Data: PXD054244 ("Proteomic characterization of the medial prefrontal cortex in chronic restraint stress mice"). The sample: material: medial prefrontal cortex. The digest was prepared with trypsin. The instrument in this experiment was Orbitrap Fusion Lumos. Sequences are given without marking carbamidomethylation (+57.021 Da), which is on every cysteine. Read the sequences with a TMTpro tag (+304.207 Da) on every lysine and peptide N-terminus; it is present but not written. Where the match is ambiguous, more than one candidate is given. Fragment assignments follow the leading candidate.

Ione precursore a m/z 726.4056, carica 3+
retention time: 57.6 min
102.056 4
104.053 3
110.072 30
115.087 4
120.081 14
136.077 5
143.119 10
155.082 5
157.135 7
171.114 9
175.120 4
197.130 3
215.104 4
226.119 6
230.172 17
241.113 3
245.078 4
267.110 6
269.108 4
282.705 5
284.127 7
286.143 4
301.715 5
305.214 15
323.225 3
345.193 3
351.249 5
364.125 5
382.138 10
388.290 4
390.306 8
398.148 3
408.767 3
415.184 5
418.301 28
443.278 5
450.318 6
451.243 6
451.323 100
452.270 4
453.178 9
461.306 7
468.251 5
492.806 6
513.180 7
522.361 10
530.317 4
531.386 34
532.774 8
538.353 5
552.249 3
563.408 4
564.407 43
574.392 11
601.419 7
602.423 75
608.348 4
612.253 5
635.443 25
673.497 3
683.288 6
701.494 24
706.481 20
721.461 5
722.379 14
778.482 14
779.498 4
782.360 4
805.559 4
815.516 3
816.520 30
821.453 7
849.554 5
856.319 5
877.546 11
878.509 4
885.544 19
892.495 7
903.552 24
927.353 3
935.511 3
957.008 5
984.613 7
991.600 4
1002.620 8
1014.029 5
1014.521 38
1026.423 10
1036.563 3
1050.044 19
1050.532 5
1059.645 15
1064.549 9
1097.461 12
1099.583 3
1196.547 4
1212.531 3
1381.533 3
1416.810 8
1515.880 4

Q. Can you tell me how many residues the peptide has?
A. 14 residues long.

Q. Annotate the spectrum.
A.
y1 +K	451.32
y2 +A	522.36
y3 +I	635.44
y4 +A	706.48
b3 +TAM	608.35
b4 +N	722.38
b5 +V	821.45
b6 +N	935.51
b7 +E	1064.55
immonium E	102.06
immonium M	104.05
immonium F	120.08
cleaved tag	305.21

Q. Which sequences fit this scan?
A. TAMNVNEIFM[Oxidation]AIAK
How sure: near certain, 99%

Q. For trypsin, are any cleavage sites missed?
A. There are none.

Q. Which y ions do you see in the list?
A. y1, y2, y3 and y4.